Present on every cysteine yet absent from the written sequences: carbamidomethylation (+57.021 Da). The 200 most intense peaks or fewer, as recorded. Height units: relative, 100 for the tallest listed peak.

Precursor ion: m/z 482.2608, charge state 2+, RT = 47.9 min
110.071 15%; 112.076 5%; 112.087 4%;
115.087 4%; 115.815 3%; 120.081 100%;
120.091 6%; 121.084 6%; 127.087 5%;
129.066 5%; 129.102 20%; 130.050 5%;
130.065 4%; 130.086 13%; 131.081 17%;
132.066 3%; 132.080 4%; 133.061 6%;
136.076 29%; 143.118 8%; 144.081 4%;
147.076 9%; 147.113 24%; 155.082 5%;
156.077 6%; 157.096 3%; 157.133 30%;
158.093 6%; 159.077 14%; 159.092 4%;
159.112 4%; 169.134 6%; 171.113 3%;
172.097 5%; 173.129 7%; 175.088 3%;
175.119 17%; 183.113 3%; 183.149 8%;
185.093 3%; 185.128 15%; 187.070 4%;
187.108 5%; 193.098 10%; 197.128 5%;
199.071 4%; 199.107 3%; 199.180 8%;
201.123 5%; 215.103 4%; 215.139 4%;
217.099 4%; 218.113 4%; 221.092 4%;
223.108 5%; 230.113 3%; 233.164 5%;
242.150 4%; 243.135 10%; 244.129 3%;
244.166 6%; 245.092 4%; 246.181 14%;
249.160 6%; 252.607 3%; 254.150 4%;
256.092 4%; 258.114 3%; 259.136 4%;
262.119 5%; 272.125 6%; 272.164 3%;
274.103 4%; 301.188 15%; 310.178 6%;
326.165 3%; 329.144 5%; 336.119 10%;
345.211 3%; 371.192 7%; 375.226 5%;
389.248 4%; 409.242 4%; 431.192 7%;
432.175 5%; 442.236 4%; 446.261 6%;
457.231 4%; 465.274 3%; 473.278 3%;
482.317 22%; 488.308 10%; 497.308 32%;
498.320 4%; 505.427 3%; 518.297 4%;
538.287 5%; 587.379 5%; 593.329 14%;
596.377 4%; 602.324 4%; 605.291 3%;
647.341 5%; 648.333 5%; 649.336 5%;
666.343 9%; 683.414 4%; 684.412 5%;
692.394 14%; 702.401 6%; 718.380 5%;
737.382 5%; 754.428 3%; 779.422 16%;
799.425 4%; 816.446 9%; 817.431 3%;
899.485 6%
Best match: FNDVLEVK
Assignment confidence: 99%
Modified residues: none; Mass error: -0.3 ppm; Matched intensity: 26%; Cleavages seen: 7 of 7; Neutral mass: 962.507 Da; Residues the ladder does not order: none
Peak identities:
147.113: y1+
246.181: y2+
375.226: y3+
488.308: y4+
587.379: y5+
702.401: y6+
816.446: y7+
262.119: b2+
129.102: y1-H2O+
130.086: y1-NH3+
799.425: y7-NH3+
245.092: b2-NH3+
329.144: internal-NDV
457.231: internal-DVLE
120.081: immonium F
121.084: immonium F isotope

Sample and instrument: Sample species: Homo sapiens. Kidney biopsies from children and adults with idiopathic nephrotic syndrome, classified as minimal change disease or focal segmental glomerulosclerosis across three age groups, were laser-microdissected into glomeruli and tubulointerstitium and analysed by label-free proteomics. The aim was to find proteomic patterns related to histological pattern and age. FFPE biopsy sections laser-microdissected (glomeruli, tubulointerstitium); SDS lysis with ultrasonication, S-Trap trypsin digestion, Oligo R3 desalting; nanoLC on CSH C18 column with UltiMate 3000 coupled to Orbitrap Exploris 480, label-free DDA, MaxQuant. Sample details: material: laser-microdissected kidney biopsy tissue (FFPE); clinical group: idiopathic nephrotic syndrome. enzyme=trypsin. For these measurements the instrument was Orbitrap Exploris 480 and fragmentation was done by HCD.